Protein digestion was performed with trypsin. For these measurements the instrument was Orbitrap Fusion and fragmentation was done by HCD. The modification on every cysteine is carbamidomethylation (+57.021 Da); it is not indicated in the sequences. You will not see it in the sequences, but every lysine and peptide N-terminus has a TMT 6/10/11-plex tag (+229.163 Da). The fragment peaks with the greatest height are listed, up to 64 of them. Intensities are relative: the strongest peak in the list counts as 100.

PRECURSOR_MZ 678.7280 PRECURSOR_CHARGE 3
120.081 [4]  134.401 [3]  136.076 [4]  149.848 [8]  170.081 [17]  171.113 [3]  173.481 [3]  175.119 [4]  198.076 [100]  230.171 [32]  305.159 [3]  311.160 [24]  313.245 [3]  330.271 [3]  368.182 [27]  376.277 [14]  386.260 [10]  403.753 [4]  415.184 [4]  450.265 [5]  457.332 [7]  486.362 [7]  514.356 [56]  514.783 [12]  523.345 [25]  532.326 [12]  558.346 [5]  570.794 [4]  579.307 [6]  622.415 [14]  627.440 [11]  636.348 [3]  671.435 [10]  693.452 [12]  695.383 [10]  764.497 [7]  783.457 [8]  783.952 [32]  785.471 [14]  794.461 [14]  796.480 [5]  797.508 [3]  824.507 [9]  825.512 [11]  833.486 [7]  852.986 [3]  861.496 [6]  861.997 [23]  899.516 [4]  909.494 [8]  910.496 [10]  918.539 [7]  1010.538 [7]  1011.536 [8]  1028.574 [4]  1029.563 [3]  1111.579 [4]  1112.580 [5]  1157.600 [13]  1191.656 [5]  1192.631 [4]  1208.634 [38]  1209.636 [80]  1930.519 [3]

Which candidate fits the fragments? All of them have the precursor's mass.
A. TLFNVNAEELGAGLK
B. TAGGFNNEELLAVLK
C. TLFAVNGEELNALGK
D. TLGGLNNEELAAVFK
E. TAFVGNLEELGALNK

Chosen: D (TLGGLNNEELAAVFK). Matches among the b and y ions: 2 for A, 1 for B, 1 for C, 11 for D and 1 for E.

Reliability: confident, 99%
Fragment annotation: {"immonium F": 120.081, "tag ion": 230.171, "y1": 376.277, "y2": 523.345, "b4": 558.346, "y3": 622.415, "b5": 671.435, "y4": 693.452, "y5": 764.497, "b6": 785.471, "b7": 899.516, "b8-H2O": 1010.538, "b8-NH3": 1011.536, "b8": 1028.574, "b9": 1157.600}